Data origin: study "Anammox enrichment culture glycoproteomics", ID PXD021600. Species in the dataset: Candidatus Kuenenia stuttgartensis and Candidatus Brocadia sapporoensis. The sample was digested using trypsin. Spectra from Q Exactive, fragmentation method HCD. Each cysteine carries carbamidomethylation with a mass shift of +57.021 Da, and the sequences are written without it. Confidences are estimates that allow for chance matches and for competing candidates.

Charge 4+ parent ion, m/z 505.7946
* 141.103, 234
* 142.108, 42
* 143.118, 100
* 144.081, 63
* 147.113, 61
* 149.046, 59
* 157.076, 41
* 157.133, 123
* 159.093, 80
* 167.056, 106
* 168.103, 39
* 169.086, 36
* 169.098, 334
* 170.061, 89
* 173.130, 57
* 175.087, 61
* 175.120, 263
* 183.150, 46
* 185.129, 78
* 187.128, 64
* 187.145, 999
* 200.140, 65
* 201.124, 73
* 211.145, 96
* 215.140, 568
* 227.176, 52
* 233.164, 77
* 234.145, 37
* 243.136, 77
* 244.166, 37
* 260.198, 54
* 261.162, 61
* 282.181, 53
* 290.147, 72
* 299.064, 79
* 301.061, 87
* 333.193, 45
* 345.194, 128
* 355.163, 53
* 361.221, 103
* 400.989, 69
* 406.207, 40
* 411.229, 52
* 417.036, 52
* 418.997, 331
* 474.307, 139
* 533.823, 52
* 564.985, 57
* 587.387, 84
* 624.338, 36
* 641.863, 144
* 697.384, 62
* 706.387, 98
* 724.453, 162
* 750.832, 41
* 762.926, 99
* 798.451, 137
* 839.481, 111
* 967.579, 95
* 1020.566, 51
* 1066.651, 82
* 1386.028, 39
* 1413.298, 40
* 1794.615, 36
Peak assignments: 187.145 is a2; 215.140 is b2; 169.098 is int. PA; 175.120 is y1; 141.103 is int. PA-CO; 724.453 is y6; 641.863 is y11 2+; 474.307 is y4; 798.451 is y14 2+; 157.133 is int. AL-CO; 839.481 is y7; 361.221 is y3; 762.926 is y13 2+; 706.387 is y12 2+; 211.145 is int. IP; 967.579 is y8; 587.387 is y5; 1066.651 is y9; 185.129 is int. AL; 243.136 is int. LE; 201.124 is int. IS; 697.384 is y12-H2O 2+; 564.985 is y15 3+; 173.130 is int. IS-CO; 282.181 is int. IPA; 533.823 is y9 2+; 411.229 is int. PALE; 227.176 is int. LI; 183.150 is int. IP-CO; 142.108 is int. PA-CO isotope
Best match: TLIPALESEVKN[+0.9840]HLISVR (secure, 99%)
Mods: deamidation on N12 | Share of listed intensity explained: 66% | Cleavages seen: 14 of 17 | Order not shown by the fragments: T1-L2, S8-E9, S16-V17